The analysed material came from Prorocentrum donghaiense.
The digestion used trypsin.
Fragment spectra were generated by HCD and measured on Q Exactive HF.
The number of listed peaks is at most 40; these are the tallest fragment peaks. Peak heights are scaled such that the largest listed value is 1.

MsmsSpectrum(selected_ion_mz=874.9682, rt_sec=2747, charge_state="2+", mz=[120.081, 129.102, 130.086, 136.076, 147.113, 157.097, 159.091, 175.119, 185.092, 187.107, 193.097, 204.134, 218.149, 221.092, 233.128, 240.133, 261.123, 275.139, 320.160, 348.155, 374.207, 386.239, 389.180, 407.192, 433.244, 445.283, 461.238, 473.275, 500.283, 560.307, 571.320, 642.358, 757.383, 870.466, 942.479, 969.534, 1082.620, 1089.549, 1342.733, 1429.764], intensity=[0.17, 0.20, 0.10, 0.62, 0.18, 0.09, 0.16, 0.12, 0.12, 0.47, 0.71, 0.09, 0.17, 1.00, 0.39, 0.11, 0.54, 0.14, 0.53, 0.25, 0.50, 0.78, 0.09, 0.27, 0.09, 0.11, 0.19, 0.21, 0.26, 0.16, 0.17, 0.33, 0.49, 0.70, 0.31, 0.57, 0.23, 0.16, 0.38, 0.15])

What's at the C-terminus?
Lysine, written K.

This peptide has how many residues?
Number of residues: 17.

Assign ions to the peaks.
129.102 = y1-H2O, 130.086 = y1-NH3, 136.076 = immonium Y, 147.113 = y1, 157.097 = int. SP-CO, 185.092 = int. SP, 187.107 = int. VS, 193.097 = a2, 218.149 = y2, 221.092 = b2, 233.128 = int. PY-CO, 240.133 = int. PAA, 261.123 = int. PY, 320.160 = b3, 348.155 = int. SPY, 374.207 = int. PYL, 386.239 = y4, 389.180 = b4-H2O, 407.192 = b4, 461.238 = int. SPYL, 473.275 = int. PYLV, 500.283 = y5, 571.320 = y6, 642.358 = y7, 757.383 = y8, 870.466 = y9, 969.534 = y10, 1082.620 = y11, 1342.733 = y13, 1429.764 = y14

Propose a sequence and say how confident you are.
GYVSPYLVLDAANPAAK - firm